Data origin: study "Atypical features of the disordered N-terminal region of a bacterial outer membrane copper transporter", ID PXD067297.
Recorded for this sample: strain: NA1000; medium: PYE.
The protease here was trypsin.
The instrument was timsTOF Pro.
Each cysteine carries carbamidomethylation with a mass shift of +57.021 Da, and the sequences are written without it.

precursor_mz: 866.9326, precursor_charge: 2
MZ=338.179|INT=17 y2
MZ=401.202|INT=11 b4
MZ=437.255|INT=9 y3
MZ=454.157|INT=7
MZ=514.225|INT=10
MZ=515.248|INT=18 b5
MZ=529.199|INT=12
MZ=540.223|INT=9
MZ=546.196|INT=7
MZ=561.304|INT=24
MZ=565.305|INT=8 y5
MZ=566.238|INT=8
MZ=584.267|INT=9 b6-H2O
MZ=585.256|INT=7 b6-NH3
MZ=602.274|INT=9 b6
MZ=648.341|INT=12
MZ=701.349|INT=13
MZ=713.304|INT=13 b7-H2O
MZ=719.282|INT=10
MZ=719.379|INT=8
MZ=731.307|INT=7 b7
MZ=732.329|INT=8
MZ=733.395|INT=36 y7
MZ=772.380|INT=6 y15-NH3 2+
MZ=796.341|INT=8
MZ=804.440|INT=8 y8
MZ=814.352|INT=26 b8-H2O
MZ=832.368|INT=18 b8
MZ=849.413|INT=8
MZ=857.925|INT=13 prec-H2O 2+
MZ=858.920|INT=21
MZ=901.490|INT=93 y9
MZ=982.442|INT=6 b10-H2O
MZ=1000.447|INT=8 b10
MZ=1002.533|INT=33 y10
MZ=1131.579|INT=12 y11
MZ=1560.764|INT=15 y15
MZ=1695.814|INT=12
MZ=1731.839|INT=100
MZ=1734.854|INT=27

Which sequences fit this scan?
TAIDNSETPAPAGAVYR (confidence 0.99)

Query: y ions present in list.
y2, y3, y5, y7, y8, y9, y10, y11 and y15.